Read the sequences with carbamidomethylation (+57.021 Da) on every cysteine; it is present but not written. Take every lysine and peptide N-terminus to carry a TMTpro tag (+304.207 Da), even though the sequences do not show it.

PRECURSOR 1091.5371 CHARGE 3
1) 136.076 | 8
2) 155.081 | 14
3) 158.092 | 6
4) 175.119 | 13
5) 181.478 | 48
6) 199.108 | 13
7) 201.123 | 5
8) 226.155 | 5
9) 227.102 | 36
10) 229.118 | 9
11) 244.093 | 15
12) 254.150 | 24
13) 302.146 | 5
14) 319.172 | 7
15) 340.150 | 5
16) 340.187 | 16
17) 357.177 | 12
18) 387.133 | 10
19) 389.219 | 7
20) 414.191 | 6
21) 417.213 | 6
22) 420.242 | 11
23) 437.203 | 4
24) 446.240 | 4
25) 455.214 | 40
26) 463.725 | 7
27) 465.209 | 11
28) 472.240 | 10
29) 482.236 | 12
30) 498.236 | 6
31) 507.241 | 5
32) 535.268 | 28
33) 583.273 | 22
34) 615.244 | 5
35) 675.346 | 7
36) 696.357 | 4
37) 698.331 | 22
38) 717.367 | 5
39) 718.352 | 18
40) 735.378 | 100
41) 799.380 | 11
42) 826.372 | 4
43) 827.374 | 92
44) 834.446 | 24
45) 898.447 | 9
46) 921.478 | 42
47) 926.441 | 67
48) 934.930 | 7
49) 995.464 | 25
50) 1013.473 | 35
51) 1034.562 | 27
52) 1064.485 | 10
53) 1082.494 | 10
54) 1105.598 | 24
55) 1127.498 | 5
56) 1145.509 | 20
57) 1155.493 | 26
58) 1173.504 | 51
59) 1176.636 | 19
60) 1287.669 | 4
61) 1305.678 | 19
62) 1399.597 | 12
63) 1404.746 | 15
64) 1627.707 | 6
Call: DDYEVSCPELDQLVEAALSVPGVYGSR
How sure: 99%
Other contenders: n/a
Modified residues: only the fixed ones
Chemical formula: C136[13C]7H223N33[15N]2O50S
Calculated mass: 3271.5879 Da
Bond coverage: 20 of 26
Source protein: Galactokinase (Galk1, Q9R0N0)
Measured neutral mass: 3271.589 Da
Stretches of unproven order: P8-E9, L10-D11, Q12-L13, P21-V23, G25-S26
Peak identities:
- 136.076: immonium Y
- 155.081: int. PG
- 158.092: y1-NH3
- 175.119: y1
- 199.108: int. PE-CO
- 201.123: int. LS
- 227.102: int. PE
- 229.118: int. EV
- 244.093: int. DQ
- 254.150: int. VPG
- 302.146: y3-NH3
- 319.172: y3
- 340.187: int. PEL
- 357.177: int. LDQ
- 387.133: int. CPE
- 417.213: int. PGVY
- 420.242: b1
- 455.214: int. PELD
- 465.209: y4-NH3
- 482.236: y4
- 535.268: b2
- 583.273: int. PELDQ
- 696.357: int. PELDQL
- 698.331: b3
- 717.367: y7-H2O
- 718.352: y7-NH3
- 735.378: y7
- 799.380: a4
- 827.374: b4
- 834.446: y8
- 898.447: a5
- 921.478: y9
- 926.441: b5
- 995.464: b6-H2O
- 1013.473: b6
- 1034.562: y10
- 1105.598: y11
- 1145.509: a7
- 1155.493: b7-H2O
- 1173.504: b7
- 1176.636: y12
- 1287.669: y13-H2O
- 1305.678: y13
- 1399.597: b9
- 1404.746: y14
- 1627.707: b11

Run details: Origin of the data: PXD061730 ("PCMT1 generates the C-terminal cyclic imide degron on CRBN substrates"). The study covers Homo sapiens and Mus musculus. Recorded for this sample: run type: fraction series; material: hippocampus; tmt channels: wild type and Crbn knockout mice (4 each); fraction: 10. The proteins had been digested by trypsin. Spectra from Orbitrap Eclipse, fragmentation method HCD.